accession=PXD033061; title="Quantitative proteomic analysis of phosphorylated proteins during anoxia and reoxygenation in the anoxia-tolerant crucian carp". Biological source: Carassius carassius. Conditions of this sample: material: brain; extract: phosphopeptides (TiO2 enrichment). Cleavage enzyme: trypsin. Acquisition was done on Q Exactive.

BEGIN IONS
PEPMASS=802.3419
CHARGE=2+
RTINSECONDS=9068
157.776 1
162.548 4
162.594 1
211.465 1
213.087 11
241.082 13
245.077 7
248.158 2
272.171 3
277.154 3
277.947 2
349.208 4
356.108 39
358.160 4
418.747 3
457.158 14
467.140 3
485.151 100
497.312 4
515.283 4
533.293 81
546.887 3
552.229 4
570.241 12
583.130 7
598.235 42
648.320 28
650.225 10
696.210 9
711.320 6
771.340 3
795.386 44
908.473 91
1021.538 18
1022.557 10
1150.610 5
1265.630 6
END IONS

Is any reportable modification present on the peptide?
Yes, specifically acetylation on the N-terminus and phosphorylation on S1.

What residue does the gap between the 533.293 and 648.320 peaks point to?
The peaks are 115.027 apart, matching aspartate (D) with residue mass 115.027.

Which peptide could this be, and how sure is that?
  (ac)-S(ph)EDEILFDPSTTK (0.99)

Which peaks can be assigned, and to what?
248.158,y2
349.208,y3
533.293,y5
648.320,y6
795.386,y7
908.473,y8
1021.538,y9
1150.610,y10
1265.630,y11
583.130,b4
696.210,b5
515.283,y5-H2O
241.082,b2-H3PO4
356.108,b3-H3PO4
485.151,b4-H3PO4
598.235,b5-H3PO4
711.320,b6-H3PO4
213.087,internal DP
245.077,internal ED
358.160,internal DEI